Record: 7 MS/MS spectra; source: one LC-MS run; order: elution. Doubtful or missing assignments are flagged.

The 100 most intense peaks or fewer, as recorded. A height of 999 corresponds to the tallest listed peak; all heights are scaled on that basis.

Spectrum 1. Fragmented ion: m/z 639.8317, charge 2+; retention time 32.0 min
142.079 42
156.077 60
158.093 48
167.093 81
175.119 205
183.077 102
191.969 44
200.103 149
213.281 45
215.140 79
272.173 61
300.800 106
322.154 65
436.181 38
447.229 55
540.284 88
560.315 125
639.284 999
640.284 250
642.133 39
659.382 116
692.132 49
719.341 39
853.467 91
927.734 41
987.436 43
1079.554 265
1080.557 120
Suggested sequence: AQPEH(cam)VISQGR
Est. probability: 0.75
Peak identities:
y1+	175.119
y4+	447.229
y5+	560.315
y6+	659.382
y7+	853.467
y9+	1079.554
y9++	540.284
b2+	200.103
b6+	719.341
y1-NH3+	158.093
b2-NH3+	183.077
y9+ isotope	1080.557

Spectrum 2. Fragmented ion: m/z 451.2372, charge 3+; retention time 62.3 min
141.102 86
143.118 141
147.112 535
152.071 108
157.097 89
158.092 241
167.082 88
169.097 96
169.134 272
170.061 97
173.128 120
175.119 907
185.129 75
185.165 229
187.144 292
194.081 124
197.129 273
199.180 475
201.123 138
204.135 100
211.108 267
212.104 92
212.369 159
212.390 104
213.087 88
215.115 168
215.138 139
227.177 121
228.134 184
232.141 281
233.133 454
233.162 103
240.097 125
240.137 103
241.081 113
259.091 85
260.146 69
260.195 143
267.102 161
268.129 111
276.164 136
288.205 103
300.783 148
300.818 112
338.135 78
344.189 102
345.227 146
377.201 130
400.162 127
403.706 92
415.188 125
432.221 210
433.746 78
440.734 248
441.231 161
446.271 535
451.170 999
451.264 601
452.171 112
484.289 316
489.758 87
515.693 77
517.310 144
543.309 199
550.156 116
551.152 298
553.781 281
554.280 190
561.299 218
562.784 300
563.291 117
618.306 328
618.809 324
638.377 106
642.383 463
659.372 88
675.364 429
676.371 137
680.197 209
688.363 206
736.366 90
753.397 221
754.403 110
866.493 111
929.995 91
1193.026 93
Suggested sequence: VQEEIDH(cam)VIGR
Est. probability: 0.70
Peak identities:
y1+	175.119
y2+	232.141
y3+	345.227
y5+	638.377
y6+	753.397
y6++	377.201
y7+	866.493
y7++	433.746
y9++	562.784
b2+	228.134
y1-NH3+	158.092
y2-NH3+	215.115
y6-NH3+	736.366
y8-NH3++	489.758
y9-H2O++	553.781
y10-NH3++	618.306
b2-NH3+	211.108
y9-H2O++ isotope	554.280
y10-NH3++ isotope	618.809
y6+ isotope	754.403

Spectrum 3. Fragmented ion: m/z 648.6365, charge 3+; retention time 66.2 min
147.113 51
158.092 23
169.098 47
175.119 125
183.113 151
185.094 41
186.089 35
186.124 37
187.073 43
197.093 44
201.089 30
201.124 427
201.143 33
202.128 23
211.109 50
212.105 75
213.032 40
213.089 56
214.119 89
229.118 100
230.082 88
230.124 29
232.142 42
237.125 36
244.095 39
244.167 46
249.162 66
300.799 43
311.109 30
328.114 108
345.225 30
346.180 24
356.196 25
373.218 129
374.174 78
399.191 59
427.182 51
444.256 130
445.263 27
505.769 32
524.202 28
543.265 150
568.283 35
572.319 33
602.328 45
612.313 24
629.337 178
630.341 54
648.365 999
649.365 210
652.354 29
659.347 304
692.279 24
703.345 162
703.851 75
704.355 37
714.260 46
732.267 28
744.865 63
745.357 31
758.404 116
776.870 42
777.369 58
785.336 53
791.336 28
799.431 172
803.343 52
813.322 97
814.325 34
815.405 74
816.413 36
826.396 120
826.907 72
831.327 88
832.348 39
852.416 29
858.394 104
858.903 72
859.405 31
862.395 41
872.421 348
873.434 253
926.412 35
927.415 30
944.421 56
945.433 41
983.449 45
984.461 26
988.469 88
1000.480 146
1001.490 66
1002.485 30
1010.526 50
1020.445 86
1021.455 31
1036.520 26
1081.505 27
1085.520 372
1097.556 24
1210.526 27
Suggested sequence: not identified

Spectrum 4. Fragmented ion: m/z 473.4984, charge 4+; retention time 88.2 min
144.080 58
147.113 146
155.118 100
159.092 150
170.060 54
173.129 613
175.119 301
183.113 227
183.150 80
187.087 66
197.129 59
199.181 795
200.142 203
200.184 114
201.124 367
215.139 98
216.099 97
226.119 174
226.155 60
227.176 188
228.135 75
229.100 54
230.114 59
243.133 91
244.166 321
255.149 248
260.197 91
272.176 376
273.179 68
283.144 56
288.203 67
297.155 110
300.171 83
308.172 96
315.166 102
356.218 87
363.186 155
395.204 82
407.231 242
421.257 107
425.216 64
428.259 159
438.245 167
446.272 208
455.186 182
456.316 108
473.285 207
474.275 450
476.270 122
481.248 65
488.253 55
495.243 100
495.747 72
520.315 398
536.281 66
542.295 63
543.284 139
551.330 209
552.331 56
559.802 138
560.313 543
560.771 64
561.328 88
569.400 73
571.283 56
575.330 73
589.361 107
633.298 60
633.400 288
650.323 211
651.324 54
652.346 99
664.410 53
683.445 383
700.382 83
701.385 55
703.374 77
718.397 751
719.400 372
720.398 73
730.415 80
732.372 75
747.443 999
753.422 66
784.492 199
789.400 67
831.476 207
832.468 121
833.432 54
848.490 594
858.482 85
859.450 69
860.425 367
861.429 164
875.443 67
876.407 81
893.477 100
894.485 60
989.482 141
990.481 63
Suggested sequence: FKHENYGLMPLNGTLR at M+1
Est. probability: 0.90
PTMs: none
Bond coverage: 7 of 15
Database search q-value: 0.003
From protein: Flavin-containing monooxygenase 3 (Fmo3, Q9EQ76)
Order not fixed by the main ion series: F1-G7, P10-L11, G13-T14
Peak identities:
y1+	175.119
y2+	288.203
y4+	446.272
y5+	560.313
b7+	876.407
b8+	989.482
b8++	495.243
b9++	560.771
y4-H2O+	428.259
y5-H2O+	542.295
y5-NH3+	543.284
y7-NH3+	753.422
b8++ isotope	495.747
b8+ isotope	990.481

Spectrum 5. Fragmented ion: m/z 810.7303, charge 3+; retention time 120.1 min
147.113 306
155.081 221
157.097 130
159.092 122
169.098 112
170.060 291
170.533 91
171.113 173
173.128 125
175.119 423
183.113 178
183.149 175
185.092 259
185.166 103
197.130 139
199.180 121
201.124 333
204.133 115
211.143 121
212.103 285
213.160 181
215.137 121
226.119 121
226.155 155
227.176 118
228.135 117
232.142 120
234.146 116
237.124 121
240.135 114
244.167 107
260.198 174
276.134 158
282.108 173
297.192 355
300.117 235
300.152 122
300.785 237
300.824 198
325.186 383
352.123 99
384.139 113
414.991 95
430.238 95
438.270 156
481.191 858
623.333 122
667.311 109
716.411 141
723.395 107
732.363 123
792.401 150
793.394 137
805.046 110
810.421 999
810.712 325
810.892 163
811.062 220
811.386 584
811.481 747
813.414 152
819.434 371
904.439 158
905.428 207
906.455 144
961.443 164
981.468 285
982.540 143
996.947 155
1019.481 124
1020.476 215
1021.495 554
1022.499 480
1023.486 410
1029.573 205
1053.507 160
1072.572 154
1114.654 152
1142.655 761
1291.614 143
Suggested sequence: PGGLLLGDEAPNFEANTTIGHIR, carrying a calcium ion in place of two protons (+37.947 Da) at an undetermined site
Est. probability: 0.40
Peak identities:
y1+	175.119
y9+	982.540
y18++	996.947
y19++	1053.507
b2+	155.081
b3+	212.103
b4+	325.186
b5+	438.270
b8+	723.395
a4+	297.192
prec-NH3+++	805.046

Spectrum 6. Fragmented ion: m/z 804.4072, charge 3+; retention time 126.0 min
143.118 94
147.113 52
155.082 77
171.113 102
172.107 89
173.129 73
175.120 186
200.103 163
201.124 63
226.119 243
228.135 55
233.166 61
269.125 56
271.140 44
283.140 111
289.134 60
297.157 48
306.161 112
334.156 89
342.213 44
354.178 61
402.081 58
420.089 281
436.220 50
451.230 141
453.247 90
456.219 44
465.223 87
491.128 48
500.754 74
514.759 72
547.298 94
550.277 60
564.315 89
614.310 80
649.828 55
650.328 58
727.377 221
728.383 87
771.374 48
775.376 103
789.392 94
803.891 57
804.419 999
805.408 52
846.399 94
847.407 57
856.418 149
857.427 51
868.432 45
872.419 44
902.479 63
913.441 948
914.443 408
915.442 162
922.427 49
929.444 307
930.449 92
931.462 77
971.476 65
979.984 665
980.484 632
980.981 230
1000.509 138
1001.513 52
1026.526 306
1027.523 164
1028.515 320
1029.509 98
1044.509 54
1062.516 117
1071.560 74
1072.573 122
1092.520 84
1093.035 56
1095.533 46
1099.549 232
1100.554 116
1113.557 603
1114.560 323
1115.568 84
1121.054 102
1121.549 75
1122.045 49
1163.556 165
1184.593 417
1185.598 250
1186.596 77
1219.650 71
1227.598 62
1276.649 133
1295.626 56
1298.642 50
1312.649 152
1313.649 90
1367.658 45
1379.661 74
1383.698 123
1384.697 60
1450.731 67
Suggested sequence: unidentified

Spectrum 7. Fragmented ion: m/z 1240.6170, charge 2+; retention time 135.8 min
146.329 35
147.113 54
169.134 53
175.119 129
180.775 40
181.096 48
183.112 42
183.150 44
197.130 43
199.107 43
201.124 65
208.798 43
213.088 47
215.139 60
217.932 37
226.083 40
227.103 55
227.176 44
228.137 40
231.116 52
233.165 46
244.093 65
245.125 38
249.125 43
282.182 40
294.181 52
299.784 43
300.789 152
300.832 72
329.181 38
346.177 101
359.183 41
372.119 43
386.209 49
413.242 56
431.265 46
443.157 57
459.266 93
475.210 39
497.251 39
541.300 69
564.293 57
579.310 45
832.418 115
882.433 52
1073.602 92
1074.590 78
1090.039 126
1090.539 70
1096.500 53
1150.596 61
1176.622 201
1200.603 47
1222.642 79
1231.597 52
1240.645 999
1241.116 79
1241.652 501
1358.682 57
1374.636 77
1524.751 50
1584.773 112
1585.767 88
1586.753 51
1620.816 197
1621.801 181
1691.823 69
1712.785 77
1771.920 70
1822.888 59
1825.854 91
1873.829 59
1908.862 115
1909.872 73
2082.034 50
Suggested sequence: PTFILGC(cam)APC(cam)NVIC(cam)SIIFQNR
Est. probability: 0.90
PTMs: carbamidomethylation on C7, carbamidomethylation on C10 and carbamidomethylation on C14
Bond coverage: 9 of 20
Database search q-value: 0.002
Order not fixed by the main ion series: P1-T2, G6-C7, P9-V12, I13-I17, F18-N20
Peak identities:
y1+	175.119
y4+	564.293
y9+	1150.596
y13+	1620.816
y14+	1691.823
y16+	1908.862
b2+	199.107
b3+	346.177
b4+	459.266
b2-H2O+	181.096
a4+	431.265
prec-H2O++	1231.597
y16+ isotope	1909.872

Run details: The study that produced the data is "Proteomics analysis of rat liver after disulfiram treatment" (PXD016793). Taxonomy: Rattus norvegicus. Sample details: strain: Sprague-Dawley; material: liver; treatment: none (standard diet alone); dose: 0 mg/kg body weight; medium: standard diet; time: 12 weeks. Digested with trypsin. These are HCD spectra acquired on Q Exactive.